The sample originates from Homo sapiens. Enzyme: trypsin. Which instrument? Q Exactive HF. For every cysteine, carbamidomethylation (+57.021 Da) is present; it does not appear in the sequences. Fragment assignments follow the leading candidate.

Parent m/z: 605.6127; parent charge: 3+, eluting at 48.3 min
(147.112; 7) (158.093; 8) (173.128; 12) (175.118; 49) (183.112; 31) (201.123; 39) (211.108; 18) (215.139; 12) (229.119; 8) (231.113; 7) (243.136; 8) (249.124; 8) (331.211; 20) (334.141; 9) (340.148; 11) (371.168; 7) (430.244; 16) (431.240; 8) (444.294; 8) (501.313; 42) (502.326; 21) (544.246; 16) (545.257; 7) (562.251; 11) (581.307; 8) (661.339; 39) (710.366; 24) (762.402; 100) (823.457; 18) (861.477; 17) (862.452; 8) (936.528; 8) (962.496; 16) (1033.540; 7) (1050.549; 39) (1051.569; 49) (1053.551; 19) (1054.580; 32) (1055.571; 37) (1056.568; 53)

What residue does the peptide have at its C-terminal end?
It is arginine (R).

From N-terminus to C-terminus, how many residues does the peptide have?
Length: 16 residues.

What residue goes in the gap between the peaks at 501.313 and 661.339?
Difference 160.026, in line with cysteine (C) with carbamidomethylation (residue mass 160.031).

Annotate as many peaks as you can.
175.118 y1
331.211 y3
444.294 y4
501.313 y5
661.339 y6
762.402 y7
861.477 y8
431.240 y8++
962.496 y9
229.119 b2
562.251 b5
158.093 y1-NH3
211.108 b2-H2O
340.148 b3-H2O
544.246 b5-H2O
201.123 a2
334.141 EFG internal

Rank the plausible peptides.
EVEFGMCTVTCGIGVR (prob. 99%)